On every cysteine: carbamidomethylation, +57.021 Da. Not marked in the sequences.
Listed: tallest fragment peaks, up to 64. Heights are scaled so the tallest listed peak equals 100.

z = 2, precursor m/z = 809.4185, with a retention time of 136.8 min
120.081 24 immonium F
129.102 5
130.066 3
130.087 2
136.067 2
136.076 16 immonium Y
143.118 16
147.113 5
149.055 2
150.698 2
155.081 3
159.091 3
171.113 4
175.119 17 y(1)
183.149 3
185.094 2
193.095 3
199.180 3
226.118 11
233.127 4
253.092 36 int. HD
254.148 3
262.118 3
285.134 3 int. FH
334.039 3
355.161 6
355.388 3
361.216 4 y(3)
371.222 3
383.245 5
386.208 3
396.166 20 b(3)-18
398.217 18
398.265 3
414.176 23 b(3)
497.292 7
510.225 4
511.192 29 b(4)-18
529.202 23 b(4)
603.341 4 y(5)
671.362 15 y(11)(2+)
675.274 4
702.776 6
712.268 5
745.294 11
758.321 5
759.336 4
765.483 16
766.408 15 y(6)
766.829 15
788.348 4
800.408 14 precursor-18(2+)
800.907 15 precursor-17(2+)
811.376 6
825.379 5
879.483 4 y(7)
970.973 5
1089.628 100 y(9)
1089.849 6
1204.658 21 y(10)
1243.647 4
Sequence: EFHDPLIYIESVR
Probability: 0.99
Chemical formula: C75H112N18O22 | Precursor mass error: +1.6 ppm | Precursor neutral mass: 1616.822 Da | Stretches of unproven order: E1-F2, P5-L6, I9-E10, S11-V12

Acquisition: The biological source of the sample is Homo sapiens. Conditions of this sample: strain: K562; treatment: none (nuclear proteome); extract: nuclear extract, FASP digest; method: label-free, SAX fractionation; fraction: SAX pH 4. Cleavage enzyme: trypsin. Acquired with HCD fragmentation.